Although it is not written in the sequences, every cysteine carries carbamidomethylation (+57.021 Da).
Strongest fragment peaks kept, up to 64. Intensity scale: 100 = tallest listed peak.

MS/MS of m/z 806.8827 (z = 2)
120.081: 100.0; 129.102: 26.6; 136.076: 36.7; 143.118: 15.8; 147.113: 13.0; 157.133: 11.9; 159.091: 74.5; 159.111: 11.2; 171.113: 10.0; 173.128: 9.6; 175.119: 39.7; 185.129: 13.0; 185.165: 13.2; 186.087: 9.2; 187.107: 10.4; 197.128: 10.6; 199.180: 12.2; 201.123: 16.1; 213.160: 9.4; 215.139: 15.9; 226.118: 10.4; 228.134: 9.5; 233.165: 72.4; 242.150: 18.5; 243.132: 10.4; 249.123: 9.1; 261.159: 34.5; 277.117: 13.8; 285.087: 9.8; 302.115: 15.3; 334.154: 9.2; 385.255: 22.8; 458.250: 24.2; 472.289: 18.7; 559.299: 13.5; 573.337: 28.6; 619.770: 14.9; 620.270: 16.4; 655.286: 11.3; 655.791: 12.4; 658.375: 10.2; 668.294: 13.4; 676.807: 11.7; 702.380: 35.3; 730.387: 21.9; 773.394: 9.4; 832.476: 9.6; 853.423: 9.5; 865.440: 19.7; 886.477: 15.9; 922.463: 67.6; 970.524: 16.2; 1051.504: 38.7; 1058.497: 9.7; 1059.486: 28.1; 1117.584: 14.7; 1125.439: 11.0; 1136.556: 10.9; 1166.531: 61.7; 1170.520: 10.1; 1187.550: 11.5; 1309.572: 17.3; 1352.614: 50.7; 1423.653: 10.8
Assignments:
| m/z | ion |
|---|---|
| 175.119 | y1 |
| 385.255 | y3 |
| 472.289 | y4 |
| 573.337 | y5 |
| 702.380 | y6 |
| 865.440 | y7 |
| 922.463 | y8 |
| 1051.504 | y9 |
| 1166.531 | y10 |
| 1352.614 | y11 |
| 676.807 | y11^2+ |
| 261.159 | b2 |
| 668.294 | y11-NH3^2+ |
| 233.165 | a2 |
| 302.115 | WD internal |
| 334.154 | FW internal |
| 120.081 | imm. F |
| 136.076 | imm. Y |
| 159.091 | imm. W |
Suggested sequence: LFWDEGYETSPLR 99%
PTMs: none
Chemical formula: C75H105N17O23
Theoretical neutral mass: 1611.7569 Da
Intensity explained: 56%
Observed mass: 1611.751 Da
Residues whose order the peaks leave open: L1-F2, P11-L12

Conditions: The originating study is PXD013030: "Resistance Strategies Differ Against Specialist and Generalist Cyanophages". Sample details: organism: Synechococcus; treatment: cyanophage infection. Enzyme used for proteolysis: trypsin. Instrument: Q Exactive (fragmentation by HCD).